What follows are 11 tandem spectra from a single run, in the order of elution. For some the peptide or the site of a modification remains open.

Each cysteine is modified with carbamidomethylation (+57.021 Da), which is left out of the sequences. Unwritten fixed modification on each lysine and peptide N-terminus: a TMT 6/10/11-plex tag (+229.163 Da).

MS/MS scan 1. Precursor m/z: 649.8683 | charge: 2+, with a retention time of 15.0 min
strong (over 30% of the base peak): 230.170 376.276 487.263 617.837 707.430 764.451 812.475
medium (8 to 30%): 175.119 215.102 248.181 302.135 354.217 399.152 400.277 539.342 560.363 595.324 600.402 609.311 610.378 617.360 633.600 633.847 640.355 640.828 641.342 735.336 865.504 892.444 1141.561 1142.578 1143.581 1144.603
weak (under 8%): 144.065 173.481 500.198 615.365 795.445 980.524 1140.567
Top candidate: GILSPDPNTR, 0.90
Bonds covered: 3 of 9
Source protein: Uncharacterized protein (CHLRE_02g075900v5, A8IA26)
Protein positions: 281-290
Measured neutral mass: 1297.722 Da
Order taken from the database: G1-I2, L3-D6, P7-T9
Peak annotations:
- y4, 487.263
- b6, 812.475
- cleaved tag, 230.170
- y1, 175.119
- b2, 400.277

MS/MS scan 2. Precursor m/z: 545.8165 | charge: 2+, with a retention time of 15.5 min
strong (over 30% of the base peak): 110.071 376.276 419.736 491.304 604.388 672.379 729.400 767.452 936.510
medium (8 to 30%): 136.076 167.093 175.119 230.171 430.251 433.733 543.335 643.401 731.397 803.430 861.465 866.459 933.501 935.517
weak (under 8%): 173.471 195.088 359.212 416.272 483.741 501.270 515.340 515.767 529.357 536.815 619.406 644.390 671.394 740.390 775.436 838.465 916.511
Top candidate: SVINCLR, 0.90
Bonds covered: 5 of 6
Source protein: Uncharacterized protein (CHLRE_06g260950v5, A0A2K3DMQ6)
Protein positions: 386-392
Measured neutral mass: 1089.618 Da
Order taken from the database: S1-V2
Peak annotations:
- cleaved tag, 230.171
- y1, 175.119
- b4, 643.401
- b5, 803.430
- b2, 416.272
- a5, 775.436
- b3, 529.357
- b6, 916.511
- precursor-H2O^2+, 536.815

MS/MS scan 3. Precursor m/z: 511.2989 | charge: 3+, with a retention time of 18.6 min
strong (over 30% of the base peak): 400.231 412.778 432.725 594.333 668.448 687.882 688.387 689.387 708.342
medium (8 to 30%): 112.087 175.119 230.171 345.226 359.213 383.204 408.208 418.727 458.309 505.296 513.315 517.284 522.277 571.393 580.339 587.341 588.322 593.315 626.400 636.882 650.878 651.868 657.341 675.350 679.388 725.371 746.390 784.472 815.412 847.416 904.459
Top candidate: EYADRPLLLGR, 0.99
Bonds covered: 10 of 10
Source protein: peptidylprolyl isomerase (CHLRE_03g189800v5, A8IRU6)
Protein positions: 208-218
Measured neutral mass: 1530.875 Da
Order taken from the database: none
Peak annotations:
- y6, 668.448
- b5^2+, 432.725
- y7^2+, 412.778
- b4, 708.342
- b8^2+, 594.333
- y4, 458.309
- y1, 175.119
- y10^2+, 587.341
- b3, 593.315
- b10^2+, 679.388
- b5-NH3, 847.416
- b9^2+, 650.878
- b2, 522.277
- y5, 571.393
- b1, 359.213
- y3, 345.226
- cleaved tag, 230.171
- precursor-H2O^3+, 505.296
- immonium R-NH3, 112.087
Apparently also in the isolation window: ATDASASALLPGAR (3+, m/z 510.62): y4 400.231, y5 513.315, b3 517.284, b4 588.322, y6 626.400, b5 675.350, b6 746.390, y8 784.472, b8 904.459

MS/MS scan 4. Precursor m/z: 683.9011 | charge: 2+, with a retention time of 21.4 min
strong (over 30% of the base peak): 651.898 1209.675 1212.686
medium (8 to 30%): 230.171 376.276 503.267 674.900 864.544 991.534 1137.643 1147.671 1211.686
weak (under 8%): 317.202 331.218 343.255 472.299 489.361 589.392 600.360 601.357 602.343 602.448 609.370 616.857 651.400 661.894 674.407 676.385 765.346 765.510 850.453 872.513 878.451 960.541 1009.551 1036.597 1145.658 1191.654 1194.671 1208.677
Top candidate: LEQM(ox)LMK, 0.50; or SYHFNLK, 0.05
Measured neutral mass: 1365.788 Da
Peak annotations, assuming the first:
- precursor-CH4SO^2+, 651.898
- cleaved tag, 230.171
- y1, 376.276
- precursor-H2O^2+, 674.900
- b2, 472.299
- y6-CH4SO, 960.541
- b1, 343.255
- b3, 600.360

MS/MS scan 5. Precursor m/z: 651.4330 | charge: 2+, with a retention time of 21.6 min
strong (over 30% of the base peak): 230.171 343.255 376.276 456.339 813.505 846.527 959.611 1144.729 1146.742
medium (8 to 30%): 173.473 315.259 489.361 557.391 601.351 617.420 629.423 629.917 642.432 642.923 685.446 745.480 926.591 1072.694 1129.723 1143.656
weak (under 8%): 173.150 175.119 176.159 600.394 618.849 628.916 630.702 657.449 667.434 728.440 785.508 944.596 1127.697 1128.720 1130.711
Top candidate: ILTQQIK, 0.99
Bonds covered: 6 of 6
Source protein: Kinesin-like protein FLA10 (FLA10, P46869)
Protein positions: 613-619
Measured neutral mass: 1300.851 Da
Order taken from the database: none
Peak annotations:
- y6, 959.611
- cleaved tag, 230.171
- y5, 846.527
- b1, 343.255
- y1, 376.276
- b2, 456.339
- b5, 813.505
- precursor-NH3^2+, 642.923
- a1, 315.259
- b6, 926.591
- y2, 489.361
- y4, 745.480
- y3, 617.420
- b3, 557.391
- b4, 685.446
- precursor-H2O^2+, 642.432
- a5, 785.508
- b4-H2O, 667.434
- a4, 657.449
- y3-NH3, 600.394

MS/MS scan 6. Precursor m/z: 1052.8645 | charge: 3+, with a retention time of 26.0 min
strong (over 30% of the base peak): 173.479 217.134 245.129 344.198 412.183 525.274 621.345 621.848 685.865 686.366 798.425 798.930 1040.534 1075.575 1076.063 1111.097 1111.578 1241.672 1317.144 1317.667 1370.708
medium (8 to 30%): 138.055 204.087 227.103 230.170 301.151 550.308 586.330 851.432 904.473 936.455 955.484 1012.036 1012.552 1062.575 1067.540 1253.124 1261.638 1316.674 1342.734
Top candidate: RVEQAAQSAAEPQPDTLGAAPEGQPFVY, 0.90
Bonds covered: 8 of 27
Source protein: Ribosomal protein S1 homologue (S1, Q70DX8)
Protein positions: 409-436
Measured neutral mass: 3155.572 Da
Order taken from the database: R1-S8, P12-Q13, P14-D15, T16-A19, P21-Q24, P25-Y28
Peak annotations:
- b11^2+ isotope, 686.366
- b11^2+, 685.865
- b11, 1370.708
- int. PEGQ, 412.183
- b13^2+ isotope, 798.930
- b13^2+, 798.425
- y4, 525.274
- b19^2+, 1075.575
- b20^2+, 1111.097
- b10^2+ isotope, 621.848
- int. PFV, 344.198
- b10, 1241.672
- b10^2+, 621.345
- b15^2+, 904.473
- b8^2+, 550.308
- a11, 1342.734
- b24^2+, 1316.674
- y8, 936.455
- cleaved tag, 230.170

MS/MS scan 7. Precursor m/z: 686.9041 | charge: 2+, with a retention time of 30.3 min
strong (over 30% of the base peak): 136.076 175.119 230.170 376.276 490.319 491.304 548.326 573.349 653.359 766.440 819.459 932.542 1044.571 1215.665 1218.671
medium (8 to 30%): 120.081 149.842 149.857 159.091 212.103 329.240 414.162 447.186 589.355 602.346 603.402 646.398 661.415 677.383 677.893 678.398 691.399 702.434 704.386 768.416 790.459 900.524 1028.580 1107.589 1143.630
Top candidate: VSELLEQVAR, 0.90
Bonds covered: 4 of 9
Source protein: ABC transporter domain-containing protein (CHLRE_15g637761v5, A0A2K3CWL4)
Protein positions: 429-438
Measured neutral mass: 1371.794 Da
Order taken from the database: S2-E6, V8-A9
Peak annotations:
- cleaved tag, 230.170
- y9, 1044.571
- y1, 175.119
- b1, 329.240
- precursor-NH3^2+, 678.398
- b7, 1028.580
- precursor-H2O^2+, 677.893
- b6, 900.524

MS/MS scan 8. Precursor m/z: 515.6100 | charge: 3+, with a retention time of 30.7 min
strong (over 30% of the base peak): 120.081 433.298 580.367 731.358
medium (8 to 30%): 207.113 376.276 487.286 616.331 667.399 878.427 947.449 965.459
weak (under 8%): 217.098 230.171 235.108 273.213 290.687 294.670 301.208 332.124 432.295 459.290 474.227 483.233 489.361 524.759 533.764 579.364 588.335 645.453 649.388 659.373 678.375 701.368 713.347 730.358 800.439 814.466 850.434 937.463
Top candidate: AWEDFSFGK, 0.99
Bonds covered: 8 of 8
Source protein: Pherophorin domain-containing protein (CHLRE_11g468800v5, A0A2K3D874)
Protein positions: 123-131
Measured neutral mass: 1543.808 Da
Order taken from the database: none
Peak annotations:
- y2, 433.298
- b4, 731.358
- immonium F, 120.081
- y3, 580.367
- y4, 667.399
- b6-H2O, 947.449
- b3, 616.331
- b5, 878.427
- y1, 376.276
- b6, 965.459
- int. FS-CO, 207.113
- b2, 487.286
- b1, 301.208
- cleaved tag, 230.171
- y3^2+, 290.687
- int. FS, 235.108
- a5, 850.434
- a6, 937.463
- b4-H2O, 713.347
- a3, 588.335
- a2, 459.290
- int. FS-H2O, 217.098
- y4-H2O, 649.388
- a1, 273.213
- y5, 814.466

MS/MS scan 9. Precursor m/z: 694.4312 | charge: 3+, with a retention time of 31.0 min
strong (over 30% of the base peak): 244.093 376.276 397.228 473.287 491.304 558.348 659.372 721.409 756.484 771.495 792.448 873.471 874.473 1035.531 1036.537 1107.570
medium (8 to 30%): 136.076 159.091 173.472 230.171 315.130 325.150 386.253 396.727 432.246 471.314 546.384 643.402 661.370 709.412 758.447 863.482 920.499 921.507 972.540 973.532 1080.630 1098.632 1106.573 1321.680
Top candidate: QTIALPSGTVIPQGLK, 0.90
Bonds covered: 6 of 15
Source protein: Chitin-binding type-2 domain-containing protein (CHLRE_08g363100v5, A0A2K3DGN6)
Protein positions: 922-937
Measured neutral mass: 2080.272 Da
Order taken from the database: Q1-A4, P6-T9, V10-I11, P12-Q13, G14-L15
Peak annotations:
- y5, 771.495
- b5, 756.484
- y1, 376.276
- cleaved tag, 230.171
- b4, 643.402
- y5^2+, 386.253
- y3, 546.384
- b9-H2O, 1080.630
- b9, 1098.632

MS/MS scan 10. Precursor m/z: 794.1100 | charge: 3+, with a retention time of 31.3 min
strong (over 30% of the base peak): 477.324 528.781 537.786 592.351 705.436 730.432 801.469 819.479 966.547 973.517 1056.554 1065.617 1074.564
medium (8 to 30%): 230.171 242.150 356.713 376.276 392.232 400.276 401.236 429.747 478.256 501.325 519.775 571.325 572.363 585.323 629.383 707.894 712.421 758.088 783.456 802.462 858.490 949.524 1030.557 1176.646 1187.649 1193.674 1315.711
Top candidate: AVTAGTAGDTLQVFNLDTK, 0.99
Bonds covered: 17 of 18
Source protein: Clathrin heavy chain (CHLRE_02g101400v5, A0A2K3E2B8)
Protein positions: 81-99
Measured neutral mass: 2379.308 Da
Order taken from the database: A1-V2
Peak annotations:
- y6, 966.547
- y3, 592.351
- y2, 477.324
- y5, 819.479
- b6, 730.432
- b10, 1074.564
- b9, 973.517
- b7, 801.469
- y4, 705.436
- y7, 1065.617
- b10-H2O, 1056.554
- b11, 1187.649
- y1, 376.276
- b8, 858.490
- b4, 572.363
- b5, 629.383
- y8, 1193.674
- y6-NH3, 949.524
- cleaved tag, 230.171
- b12, 1315.711
- b3, 501.325
- y8-NH3, 1176.646
- b6-H2O, 712.421
- y5-H2O^2+, 401.236
- b2, 400.276
- int. LQ, 242.150
- b7-H2O, 783.456

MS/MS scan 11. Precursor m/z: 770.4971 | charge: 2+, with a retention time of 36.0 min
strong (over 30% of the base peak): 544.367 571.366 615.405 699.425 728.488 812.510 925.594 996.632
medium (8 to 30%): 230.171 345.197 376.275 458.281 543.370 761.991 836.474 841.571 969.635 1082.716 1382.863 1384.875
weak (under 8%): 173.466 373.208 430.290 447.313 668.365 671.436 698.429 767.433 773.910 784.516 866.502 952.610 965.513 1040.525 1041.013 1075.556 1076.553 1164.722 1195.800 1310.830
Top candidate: DLLQLLAPAK, 0.99
Bonds covered: 9 of 9
Source protein: Uncharacterized protein (CHLRE_13g564500v5, A0A2K3CZ84)
Protein positions: 744-753
Measured neutral mass: 1538.980 Da
Order taken from the database: none
Peak annotations:
- y3, 544.367
- b5, 812.510
- b7, 996.632
- b6, 925.594
- b4, 699.425
- y4, 615.405
- y5, 728.488
- b3, 571.366
- b2, 458.281
- y6, 841.571
- b1, 345.197
- cleaved tag, 230.171
- y7, 969.635
- y1, 376.275
- precursor-NH3^2+, 761.991
- y8, 1082.716
- a3, 543.370
- a2, 430.290
- y7-NH3, 952.610
- a5, 784.516
- y2, 447.313
- y9, 1195.800
- b9, 1164.722

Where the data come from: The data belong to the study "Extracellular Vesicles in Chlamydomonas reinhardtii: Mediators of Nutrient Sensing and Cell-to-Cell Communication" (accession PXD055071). Biological source: Chlamydomonas reinhardtii. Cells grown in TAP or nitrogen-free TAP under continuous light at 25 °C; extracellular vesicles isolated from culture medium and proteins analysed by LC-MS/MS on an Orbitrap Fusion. Sample conditions: material: extracellular vesicles from culture medium. Cleaved with trypsin. How were the spectra acquired? On Orbitrap Fusion, using HCD.